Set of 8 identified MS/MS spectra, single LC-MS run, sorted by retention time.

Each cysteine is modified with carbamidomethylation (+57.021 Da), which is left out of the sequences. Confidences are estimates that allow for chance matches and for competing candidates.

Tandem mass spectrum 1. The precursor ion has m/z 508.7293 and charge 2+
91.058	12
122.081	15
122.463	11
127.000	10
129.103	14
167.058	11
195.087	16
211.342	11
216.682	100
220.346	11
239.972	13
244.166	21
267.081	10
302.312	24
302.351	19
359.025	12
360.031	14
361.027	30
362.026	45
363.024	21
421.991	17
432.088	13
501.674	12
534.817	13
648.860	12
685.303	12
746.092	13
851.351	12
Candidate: GHHGPHCSK - 0.90
Share of listed intensity explained: 8%; Precursor neutral mass: 1015.444 Da
Annotated peaks:
129.103,y1-H2O
195.087,b2
685.303,y6

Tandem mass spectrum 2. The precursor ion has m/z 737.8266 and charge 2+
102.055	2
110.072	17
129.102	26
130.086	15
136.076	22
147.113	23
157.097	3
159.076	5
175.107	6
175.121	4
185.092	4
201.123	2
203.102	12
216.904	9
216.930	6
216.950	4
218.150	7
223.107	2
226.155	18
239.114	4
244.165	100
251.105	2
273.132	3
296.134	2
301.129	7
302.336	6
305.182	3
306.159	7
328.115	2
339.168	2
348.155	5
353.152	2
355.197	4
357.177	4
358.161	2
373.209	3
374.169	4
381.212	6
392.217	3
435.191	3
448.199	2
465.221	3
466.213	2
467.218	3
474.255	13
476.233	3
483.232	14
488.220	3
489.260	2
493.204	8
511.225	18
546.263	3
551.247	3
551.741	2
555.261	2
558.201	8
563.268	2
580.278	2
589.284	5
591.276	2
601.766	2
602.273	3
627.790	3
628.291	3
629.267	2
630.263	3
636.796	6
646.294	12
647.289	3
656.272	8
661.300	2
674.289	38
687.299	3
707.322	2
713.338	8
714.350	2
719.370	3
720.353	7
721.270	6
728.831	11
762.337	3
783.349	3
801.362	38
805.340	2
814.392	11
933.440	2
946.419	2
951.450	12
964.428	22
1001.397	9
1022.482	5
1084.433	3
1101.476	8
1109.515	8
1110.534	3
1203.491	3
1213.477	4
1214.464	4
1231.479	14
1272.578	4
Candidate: TGNTHYPDDTEPK - 0.99
Share of listed intensity explained: 66%; Precursor neutral mass: 1473.639 Da
Annotated peaks:
102.055,imm. E
110.072,imm. H
129.102,y1-H2O
130.086,y1-NH3
136.076,imm. Y
147.113,y1
159.076,b2
226.155,y2-H2O
239.114,int. TH
244.165,y2
301.129,int. HY
328.115,int. PDD
355.197,y3-H2O
373.209,y3
374.169,b4
474.255,y4
483.232,a5
511.225,b5
551.247,y9(2+)
558.201,int. PDDTE
589.284,y5
601.766,y10(2+)
646.294,a6
656.272,b6-H2O
674.289,b6
687.299,y12(2+)
728.831,precursor-H2O(2+)
783.349,y7-H2O
801.362,y7
946.419,y8-H2O
964.428,y8
1001.397,b9
1084.433,b10-H2O
1101.476,y9
1203.491,a11
1213.477,b11-H2O
1214.464,b11-NH3
1231.479,b11

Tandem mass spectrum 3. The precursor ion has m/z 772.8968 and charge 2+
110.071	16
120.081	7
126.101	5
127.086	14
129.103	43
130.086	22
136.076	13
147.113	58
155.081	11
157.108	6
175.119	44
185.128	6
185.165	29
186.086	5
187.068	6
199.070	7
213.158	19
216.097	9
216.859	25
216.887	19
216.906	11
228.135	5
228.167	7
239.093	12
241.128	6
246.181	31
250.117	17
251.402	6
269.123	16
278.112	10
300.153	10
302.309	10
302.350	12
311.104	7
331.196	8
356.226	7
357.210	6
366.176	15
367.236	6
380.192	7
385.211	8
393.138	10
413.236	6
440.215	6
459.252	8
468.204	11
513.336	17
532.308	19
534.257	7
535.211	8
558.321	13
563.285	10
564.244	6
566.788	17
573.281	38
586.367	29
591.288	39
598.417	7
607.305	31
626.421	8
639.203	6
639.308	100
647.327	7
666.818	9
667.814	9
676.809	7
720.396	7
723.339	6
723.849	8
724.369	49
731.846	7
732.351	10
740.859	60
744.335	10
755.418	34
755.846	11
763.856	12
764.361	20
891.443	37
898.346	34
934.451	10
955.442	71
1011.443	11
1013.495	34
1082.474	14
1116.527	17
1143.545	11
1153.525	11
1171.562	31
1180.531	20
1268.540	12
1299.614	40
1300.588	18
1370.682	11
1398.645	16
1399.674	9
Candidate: VLAEVRDDDSAQVK - 0.99
Share of listed intensity explained: 23%; Precursor neutral mass: 1543.779 Da
Annotated peaks:
129.103,y1-H2O
130.086,y1-NH3
147.113,y1
185.165,a2
213.158,b2
246.181,y2
356.226,y3-H2O
357.210,y3-NH3
413.236,b4
532.308,y5
566.788,y10(2+)
647.327,y6
666.818,y12(2+)
1013.495,b9
1171.562,b11
1299.614,b12
Apparently also in the isolation window: GPGGPPGAPGGPGGPM[Oxidation]NR/2 at m/z 773.36, with b2 155.081, y1 175.119, b4 269.123, b5 366.176, b8 591.288, y10 955.442

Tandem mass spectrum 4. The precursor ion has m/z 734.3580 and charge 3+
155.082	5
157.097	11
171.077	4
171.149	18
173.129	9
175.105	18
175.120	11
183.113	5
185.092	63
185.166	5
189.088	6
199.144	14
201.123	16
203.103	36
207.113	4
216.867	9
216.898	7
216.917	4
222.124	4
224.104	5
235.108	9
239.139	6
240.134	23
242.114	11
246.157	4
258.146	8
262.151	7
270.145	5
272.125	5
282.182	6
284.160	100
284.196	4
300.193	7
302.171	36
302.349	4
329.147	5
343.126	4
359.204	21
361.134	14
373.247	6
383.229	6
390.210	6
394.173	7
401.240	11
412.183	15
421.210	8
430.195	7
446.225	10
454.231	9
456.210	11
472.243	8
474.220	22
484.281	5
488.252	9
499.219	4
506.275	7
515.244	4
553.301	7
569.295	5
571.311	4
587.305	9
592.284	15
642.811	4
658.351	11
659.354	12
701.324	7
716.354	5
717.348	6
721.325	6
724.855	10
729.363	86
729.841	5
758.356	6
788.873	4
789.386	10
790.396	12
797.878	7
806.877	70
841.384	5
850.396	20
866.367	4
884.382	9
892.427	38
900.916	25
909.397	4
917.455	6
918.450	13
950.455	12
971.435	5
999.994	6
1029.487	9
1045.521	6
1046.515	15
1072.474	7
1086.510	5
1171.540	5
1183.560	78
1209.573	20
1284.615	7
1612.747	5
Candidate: TTVVTSPGSSTPGHYPQNGSAR - 0.99
Share of listed intensity explained: 64%; Precursor neutral mass: 2200.052 Da
Annotated peaks:
155.082,int. PG
171.077,int. TS-H2O
171.149,int. VV-CO
173.129,int. TV-CO
175.120,y1
183.113,int. TV-H2O
185.092,b2-H2O
189.088,int. TS
199.144,int. VV
201.123,int. TV
203.103,b2
224.104,int. SPG-H2O
242.114,int. SPG
246.157,y2
282.182,int. TVV-H2O
284.160,b3-H2O
300.193,int. TVV
302.171,b3
329.147,int. SPGS
373.247,a4
383.229,b4-H2O
390.210,y4
401.240,b4
430.195,int. PGSST
484.281,b5-H2O
515.244,y9(2+)
571.311,b6-H2O
592.284,y11(2+)
642.811,y12(2+)
721.325,y14-NH3(2+)
729.363,y7
729.841,y14(2+)
758.356,y15(2+)
797.878,y16-H2O(2+)
806.877,y16(2+)
841.384,y17-H2O(2+)
850.396,y17(2+)
892.427,y8
900.916,y18(2+)
917.455,b10
950.455,y19(2+)
999.994,y20(2+)
1029.487,y9
1086.510,y10
1183.560,y11
1284.615,y12
1612.747,y16

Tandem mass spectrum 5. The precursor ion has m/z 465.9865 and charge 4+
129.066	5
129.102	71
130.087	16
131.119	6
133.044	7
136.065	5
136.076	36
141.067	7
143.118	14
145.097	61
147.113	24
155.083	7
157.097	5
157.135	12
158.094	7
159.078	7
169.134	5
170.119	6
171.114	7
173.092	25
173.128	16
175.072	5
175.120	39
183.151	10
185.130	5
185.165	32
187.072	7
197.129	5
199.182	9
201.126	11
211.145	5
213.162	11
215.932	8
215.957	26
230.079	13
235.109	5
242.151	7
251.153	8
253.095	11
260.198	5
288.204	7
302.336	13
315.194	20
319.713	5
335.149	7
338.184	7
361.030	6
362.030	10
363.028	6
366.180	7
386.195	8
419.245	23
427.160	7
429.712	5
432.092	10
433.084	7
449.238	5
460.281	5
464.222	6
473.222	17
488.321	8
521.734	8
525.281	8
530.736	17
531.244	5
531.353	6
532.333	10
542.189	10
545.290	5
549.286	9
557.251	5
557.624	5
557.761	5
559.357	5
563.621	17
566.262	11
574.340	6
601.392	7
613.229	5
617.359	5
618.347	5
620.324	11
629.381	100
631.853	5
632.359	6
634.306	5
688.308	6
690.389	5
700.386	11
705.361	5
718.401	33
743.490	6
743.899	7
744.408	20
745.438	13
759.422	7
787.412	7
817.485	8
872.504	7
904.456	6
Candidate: TADSSHDFKKDPLMLR - 0.99
Share of listed intensity explained: 34%; Precursor neutral mass: 1859.917 Da
Annotated peaks:
145.097,a2
155.083,b2-H2O
158.094,y1-NH3
173.092,b2
175.120,y1
288.204,y2
315.194,y5(2+)
419.245,y3
427.160,int. DSSH
525.281,y13(3+)
532.333,y4
563.621,y14(3+)
574.340,y9(2+)
629.381,y5
631.853,y10(2+)
632.359,y10(2+) isotope
700.386,y11(2+)
743.899,y12(2+)
744.408,y6
787.412,y13(2+)
872.504,y7

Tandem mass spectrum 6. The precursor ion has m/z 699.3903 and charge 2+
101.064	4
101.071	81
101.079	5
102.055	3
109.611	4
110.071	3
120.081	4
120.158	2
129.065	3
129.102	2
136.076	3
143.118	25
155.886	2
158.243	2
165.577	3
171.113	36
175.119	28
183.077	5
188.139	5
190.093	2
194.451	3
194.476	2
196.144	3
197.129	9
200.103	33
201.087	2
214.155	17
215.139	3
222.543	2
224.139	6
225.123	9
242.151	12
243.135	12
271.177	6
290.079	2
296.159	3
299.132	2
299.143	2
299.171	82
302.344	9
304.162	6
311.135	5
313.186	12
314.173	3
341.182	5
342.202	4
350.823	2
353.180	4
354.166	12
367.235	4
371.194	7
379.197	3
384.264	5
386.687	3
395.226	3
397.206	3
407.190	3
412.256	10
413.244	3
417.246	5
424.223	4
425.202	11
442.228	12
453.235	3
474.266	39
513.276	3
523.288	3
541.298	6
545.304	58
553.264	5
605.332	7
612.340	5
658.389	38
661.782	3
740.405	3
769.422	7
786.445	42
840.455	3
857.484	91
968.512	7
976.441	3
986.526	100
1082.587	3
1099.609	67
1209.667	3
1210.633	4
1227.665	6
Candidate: VAQLEAQIAGLER - 0.99
Share of listed intensity explained: 85%; Precursor neutral mass: 1396.766 Da
Annotated peaks:
101.071,imm. Q
102.055,imm. E
129.065,int. AG
143.118,a2
171.113,b2
175.119,y1
183.077,int. EA-H2O
200.103,int. AQ
201.087,int. EA
214.155,int. QL-CO
215.139,int. LE-CO
225.123,int. LE-H2O
242.151,int. QL
243.135,int. LE
271.177,a3
296.159,int. LEA-H2O
299.171,b3
304.162,y2
313.186,int. AQL
314.173,int. LEA
353.180,int. QLE-H2O
371.194,int. QLE
384.264,a4
395.226,b4-NH3
412.256,b4
417.246,y3
442.228,int. AQLE
474.266,y4
523.288,b5-H2O
541.298,b5
545.304,y5
605.332,y11-H2O(2+)
612.340,b6
658.389,y6
769.422,y7-NH3
786.445,y7
840.455,y8-NH3
857.484,y8
968.512,y9-H2O
986.526,y9
1082.587,y10-NH3
1099.609,y10
1209.667,y11-H2O
1210.633,y11-NH3
1227.665,y11

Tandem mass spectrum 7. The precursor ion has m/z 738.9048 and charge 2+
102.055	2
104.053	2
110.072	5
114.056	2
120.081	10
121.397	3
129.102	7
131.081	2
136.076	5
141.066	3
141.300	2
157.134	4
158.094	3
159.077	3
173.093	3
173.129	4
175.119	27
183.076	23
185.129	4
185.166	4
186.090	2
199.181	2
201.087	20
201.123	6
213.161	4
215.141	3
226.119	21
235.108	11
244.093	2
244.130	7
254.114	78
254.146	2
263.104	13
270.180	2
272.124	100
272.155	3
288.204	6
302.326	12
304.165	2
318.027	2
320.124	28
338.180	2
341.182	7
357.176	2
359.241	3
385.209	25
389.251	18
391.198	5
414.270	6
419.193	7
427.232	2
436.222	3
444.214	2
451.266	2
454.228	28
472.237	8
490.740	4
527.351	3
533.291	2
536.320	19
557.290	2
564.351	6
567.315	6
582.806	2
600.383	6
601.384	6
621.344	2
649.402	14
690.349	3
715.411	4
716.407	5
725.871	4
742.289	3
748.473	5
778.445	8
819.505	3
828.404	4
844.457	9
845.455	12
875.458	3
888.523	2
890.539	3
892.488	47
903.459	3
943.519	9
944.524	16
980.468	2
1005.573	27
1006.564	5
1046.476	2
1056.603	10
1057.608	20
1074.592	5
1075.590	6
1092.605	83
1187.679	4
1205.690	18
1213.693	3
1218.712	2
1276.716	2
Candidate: [Acetyl]-ASALSINELFTLR - 0.99
Share of listed intensity explained: 66%; Source protein: Clathrin heavy chain (QR46_0544, A0A132NZG0); Position in protein: 2-14; Precursor neutral mass: 1475.795 Da
Annotated peaks:
102.055,imm. E
114.056,b1
120.081,imm. F
131.081,int. SA-CO
141.066,int. SA-H2O
157.134,int. AL-CO
158.094,y1-NH3
159.077,int. SA
173.093,a2
173.129,int. LS-CO
175.119,y1
183.076,b2-H2O
185.129,int. AL
201.087,b2
201.123,int. LS
215.141,int. TL
244.093,int. NE
244.130,a3
254.114,b3-H2O
272.124,b3
288.204,y2
357.176,int. INE
385.209,b4
389.251,y3
454.228,b5-H2O
472.237,b5
536.320,y4
567.315,b6-H2O
649.402,y5
778.445,y6
828.404,b8
875.458,y7-NH3
892.488,y7
1005.573,y8
1074.592,y9-H2O
1075.590,y9-H2O isotope
1092.605,y9
1187.679,y10-H2O
1205.690,y10
1276.716,y11

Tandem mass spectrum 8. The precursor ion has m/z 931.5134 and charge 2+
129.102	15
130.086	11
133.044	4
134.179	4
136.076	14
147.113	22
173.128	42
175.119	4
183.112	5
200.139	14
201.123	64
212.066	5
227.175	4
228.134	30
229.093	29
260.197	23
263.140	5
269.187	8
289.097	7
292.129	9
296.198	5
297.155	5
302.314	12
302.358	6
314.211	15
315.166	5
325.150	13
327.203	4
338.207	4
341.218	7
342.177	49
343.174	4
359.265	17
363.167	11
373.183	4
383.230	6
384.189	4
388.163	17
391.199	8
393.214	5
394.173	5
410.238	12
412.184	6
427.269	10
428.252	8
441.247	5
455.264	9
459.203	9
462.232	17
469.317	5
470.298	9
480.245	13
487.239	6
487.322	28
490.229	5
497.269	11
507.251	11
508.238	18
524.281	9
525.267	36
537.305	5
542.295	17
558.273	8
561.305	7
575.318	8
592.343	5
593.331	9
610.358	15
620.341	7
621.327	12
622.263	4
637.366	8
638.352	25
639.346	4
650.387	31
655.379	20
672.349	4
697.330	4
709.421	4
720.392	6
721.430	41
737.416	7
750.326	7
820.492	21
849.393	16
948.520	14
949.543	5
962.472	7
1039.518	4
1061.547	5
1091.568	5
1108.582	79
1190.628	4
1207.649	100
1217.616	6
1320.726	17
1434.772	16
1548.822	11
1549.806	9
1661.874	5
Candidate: SLLNNIVCQVAYQVIK - 0.99
Share of listed intensity explained: 72%; Precursor neutral mass: 1861.012 Da
Annotated peaks:
129.102,y1-H2O
130.086,y1-NH3
133.044,imm. C(cam)
136.076,imm. Y
147.113,y1
173.128,a2
183.112,b2-H2O
200.139,int. LN-CO
201.123,b2
227.175,int. LL
228.134,int. LN
229.093,int. NN
260.197,y2
289.097,int. CQ
292.129,int. YQ
296.198,b3-H2O
314.211,b3
327.203,int. NIV
341.218,int. LLN
342.177,int. LNN
359.265,y3
363.167,int. AYQ
388.163,int. VCQ
391.199,int. YQV
410.238,b4-H2O
428.252,b4
441.247,int. NNIV
455.264,int. LLNN
459.203,int. CQVA
462.232,int. QVAY
470.298,y4-NH3
487.322,y4
524.281,b5-H2O
525.267,b5-NH3
542.295,b5
637.366,b6-H2O
638.352,b6-NH3
650.387,y5
655.379,b6
721.430,y6
737.416,b7-NH3
820.492,y7
1108.582,y9
1190.628,y10-NH3
1207.649,y10
1320.726,y11
1434.772,y12
1548.822,y13

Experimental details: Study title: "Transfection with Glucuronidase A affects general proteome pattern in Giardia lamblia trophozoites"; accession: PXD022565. The biological material was derived from Giardia duodenalis assemblage B. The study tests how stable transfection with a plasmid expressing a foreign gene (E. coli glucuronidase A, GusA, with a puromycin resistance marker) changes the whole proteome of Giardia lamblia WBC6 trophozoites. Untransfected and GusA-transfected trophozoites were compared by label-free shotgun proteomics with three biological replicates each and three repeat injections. Trophozoite pellets lysed in 8 M urea, reduced, alkylated, acetone precipitated, trypsin digested; 500 ng injected in triplicate on EASY-nLC 1000 C18 60 min gradient, Q Exactive HF, top-15 data-dependent acquisition. Conditions of this sample: strain: WBC6; material: trophozoites; genotype: wild type (untransfected); medium: modified TYI-S-33. For digestion, trypsin was used. Recorded with HCD fragmentation (instrument: Q Exactive HF).